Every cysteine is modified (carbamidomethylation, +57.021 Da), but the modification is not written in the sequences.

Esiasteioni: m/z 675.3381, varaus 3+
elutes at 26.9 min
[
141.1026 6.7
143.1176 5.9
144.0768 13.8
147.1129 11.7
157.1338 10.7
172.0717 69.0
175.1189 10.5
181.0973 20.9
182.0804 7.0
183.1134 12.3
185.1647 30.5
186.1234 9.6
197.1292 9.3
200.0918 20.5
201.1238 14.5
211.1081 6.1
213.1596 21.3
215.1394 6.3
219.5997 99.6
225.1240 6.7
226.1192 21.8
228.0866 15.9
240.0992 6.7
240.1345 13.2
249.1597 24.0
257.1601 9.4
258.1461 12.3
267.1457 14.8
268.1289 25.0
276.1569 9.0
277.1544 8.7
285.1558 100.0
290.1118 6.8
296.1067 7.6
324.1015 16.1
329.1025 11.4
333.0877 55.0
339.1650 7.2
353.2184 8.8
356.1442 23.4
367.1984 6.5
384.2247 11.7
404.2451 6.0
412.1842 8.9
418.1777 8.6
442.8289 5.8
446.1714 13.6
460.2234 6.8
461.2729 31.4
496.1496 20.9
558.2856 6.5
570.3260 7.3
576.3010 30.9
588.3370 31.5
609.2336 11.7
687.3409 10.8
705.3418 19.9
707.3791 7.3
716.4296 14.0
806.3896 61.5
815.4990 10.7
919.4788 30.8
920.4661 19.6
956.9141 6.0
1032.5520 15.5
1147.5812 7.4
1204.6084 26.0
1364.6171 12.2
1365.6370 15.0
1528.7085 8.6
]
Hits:
- NGLVLYCGDIITEDGKEK [99%]
Molecular formula: C87H142N22O31S
Error: -0.4 ppm
Intensity explained: 59%
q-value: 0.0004
Protein's organism: Saccharomyces cerevisiae
Measured neutral mass: 2022.992 Da
Ion assignments: 147.11 is y1, 276.16 is y2, 404.25 is y3, 461.27 is y4, 576.30 is y5, 705.34 is y6, 806.39 is y7, 919.48 is y8, 1032.55 is y9, 1147.58 is y10, 1204.61 is y11, 172.07 is b2, 285.16 is b3, 384.22 is b4, 258.15 is y2-H2O, 558.29 is y5-H2O, 267.15 is b3-H2O, 268.13 is b3-NH3, 367.20 is b4-NH3, 144.08 is a2, 257.16 is a3, 185.16 is LV-CO internal, 186.12 is GK internal, 197.13 is IT-H2O internal, 213.16 is LV internal, 215.14 is IT internal, 249.16 is LY-CO internal, 277.15 is LY internal, 296.11 is YC-CO internal, 324.10 is YC internal, 333.09 is CGD internal, 446.17 is CGDI internal, 496.15 is YCGD internal

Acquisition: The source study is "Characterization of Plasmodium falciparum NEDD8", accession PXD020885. Sample organism: Saccharomyces cerevisiae. Digestion of the proteins employed trypsin. MS/MS on Q Exactive HF, fragmentation by HCD.